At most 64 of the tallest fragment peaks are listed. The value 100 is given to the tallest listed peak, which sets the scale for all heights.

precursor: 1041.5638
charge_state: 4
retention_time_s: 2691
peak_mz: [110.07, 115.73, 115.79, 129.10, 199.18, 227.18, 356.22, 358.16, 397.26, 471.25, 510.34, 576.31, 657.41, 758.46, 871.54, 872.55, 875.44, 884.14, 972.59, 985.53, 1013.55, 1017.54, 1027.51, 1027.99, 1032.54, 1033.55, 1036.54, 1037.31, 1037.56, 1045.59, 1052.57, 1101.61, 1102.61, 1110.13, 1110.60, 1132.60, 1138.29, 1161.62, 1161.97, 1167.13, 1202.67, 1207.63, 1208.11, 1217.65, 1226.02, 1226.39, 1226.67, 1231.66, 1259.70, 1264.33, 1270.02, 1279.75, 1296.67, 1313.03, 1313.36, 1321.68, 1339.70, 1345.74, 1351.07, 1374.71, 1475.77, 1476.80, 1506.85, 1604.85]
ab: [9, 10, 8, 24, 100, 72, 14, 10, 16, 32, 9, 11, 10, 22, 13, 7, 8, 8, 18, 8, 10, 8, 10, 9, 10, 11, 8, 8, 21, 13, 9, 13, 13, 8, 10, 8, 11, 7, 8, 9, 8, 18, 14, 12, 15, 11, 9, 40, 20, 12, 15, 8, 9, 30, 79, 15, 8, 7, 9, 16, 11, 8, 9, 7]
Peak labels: y3 +HIK (397.26); y4 +L (510.34); y5 +F (657.41); y6 +T (758.46); y7 +L (871.54); y8 +T (972.59); y9 +E (1101.61); y10 +T (1202.67); y11 +G (1259.70); y12 +D (1374.71); y13 +T (1475.77); y22(2+) (1207.63); y32(3+) (1161.62); y34(3+) +PL (1231.66); y35(3+) +D (1270.02); y36(3+) +E (1313.03); b2 +LL (227.18); b3 +E (356.22); b4 +D (471.25); b37(3+) (1339.70); y1-H2O (129.10); y27-NH3(2+) (1476.80); b15-NH3 (1604.85); a2 (199.18); p-NH3(4+) (1037.31); internal LED (358.16); immonium H (110.07); p-NH3(4+) isotope (1037.56); y9 isotope (1102.61); y36(3+) isotope (1313.36)
Assignment: LLEDPLAESLLRGDVKPGDKIEAVETDGTETLTFLHIK, strong, 90%
Molecular formula: C185H304N46O62 | Calculated mass: 4162.2049 Da | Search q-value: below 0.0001 | Order not shown by the fragments: P5-L6, A7-K16, P17-E25, H36-I37

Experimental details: The sample was taken from Akkermansia muciniphila ATCC BAA-835. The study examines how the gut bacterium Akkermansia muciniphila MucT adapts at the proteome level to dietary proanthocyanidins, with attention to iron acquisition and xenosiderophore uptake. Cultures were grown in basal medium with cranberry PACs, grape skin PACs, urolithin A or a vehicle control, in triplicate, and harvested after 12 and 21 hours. Sample details: strain: MucT (ATCC BAA-835); material: cells; medium: basal medium; treatment: vehicle control; time: 12 h. enzyme=trypsin. The measurements used Orbitrap Exploris 480 as the mass spectrometer and HCD for fragmentation.